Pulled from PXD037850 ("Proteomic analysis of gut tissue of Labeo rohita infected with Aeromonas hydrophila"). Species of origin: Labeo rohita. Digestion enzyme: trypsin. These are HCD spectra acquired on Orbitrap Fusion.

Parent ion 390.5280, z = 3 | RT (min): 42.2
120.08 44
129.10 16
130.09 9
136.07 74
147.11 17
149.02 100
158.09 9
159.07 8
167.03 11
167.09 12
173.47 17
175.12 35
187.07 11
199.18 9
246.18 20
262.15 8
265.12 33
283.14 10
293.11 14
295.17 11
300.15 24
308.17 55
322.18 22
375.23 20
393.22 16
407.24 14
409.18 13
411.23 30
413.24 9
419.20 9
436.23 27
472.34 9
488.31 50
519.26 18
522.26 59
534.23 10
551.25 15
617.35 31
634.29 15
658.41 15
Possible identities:
* (+57.02)-LHVDPDNFR - 0.50
* LH(+57.02)VDPDNFR - 0.20
* none of these - 0.30
Assigned peaks, taking the likeliest candidate:
* 175.12 = y1 +R
* 322.18 = y2 +F
* 436.23 = y3 +N
* 551.25 = y4 +D
* 308.17 = b2 +(+57.02)-LH
* 407.24 = b3 +V
* 522.26 = b4 +D
* 158.09 = y1-NH3
* 419.20 = y3-NH3
* 534.23 = y4-NH3
* 120.08 = F immonium